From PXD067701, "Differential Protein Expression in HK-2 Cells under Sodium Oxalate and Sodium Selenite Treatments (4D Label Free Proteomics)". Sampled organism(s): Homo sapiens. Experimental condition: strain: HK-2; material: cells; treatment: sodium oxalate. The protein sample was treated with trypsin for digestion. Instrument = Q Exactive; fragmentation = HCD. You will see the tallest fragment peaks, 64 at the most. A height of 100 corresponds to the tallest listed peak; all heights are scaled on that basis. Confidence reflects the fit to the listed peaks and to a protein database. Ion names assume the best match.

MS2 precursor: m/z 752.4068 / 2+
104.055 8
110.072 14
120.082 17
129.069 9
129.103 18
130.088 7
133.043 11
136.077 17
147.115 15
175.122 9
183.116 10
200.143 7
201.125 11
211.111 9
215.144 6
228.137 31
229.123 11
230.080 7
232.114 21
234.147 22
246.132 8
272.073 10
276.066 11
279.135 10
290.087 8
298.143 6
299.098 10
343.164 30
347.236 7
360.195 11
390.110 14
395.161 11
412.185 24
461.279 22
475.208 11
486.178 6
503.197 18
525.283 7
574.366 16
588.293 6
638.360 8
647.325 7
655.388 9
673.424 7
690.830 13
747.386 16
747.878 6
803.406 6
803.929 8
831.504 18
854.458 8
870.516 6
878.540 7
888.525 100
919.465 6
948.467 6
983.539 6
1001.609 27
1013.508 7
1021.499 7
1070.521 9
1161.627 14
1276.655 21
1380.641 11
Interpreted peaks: y1 +K = 147.115, y2 +S = 234.147, y3 +I = 347.236, y4 +N = 461.279, y5 +L = 574.366, y6 +V = 673.424, y8 +GT = 831.504, y9 +G = 888.525, y10 +I = 1001.609, b2 +IN = 228.137, b3 +D = 343.164, b4 +C(+57.02) = 503.197, y1-H2O = 129.103, y1-NH3 = 130.088, y9-H2O = 870.516, b2-NH3 = 211.111, a2 = 200.143, TV-H2O internal = 183.116, TV internal = 201.125, ND internal = 230.080, DC(+57.02) internal = 276.066, NDC(+57.02) internal = 390.110, C(cam) immonium = 133.043
Peptide call: INDC(+57.02)IGGTVLNISK (confidence 99%)
Elemental formula: C63H110N18O22S
Error: +15.1 ppm
Bonds covered: 11 of 13
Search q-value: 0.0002
Termini: one end was not made by the enzyme
Residues whose order the peaks leave open: I1-N2, G7-T8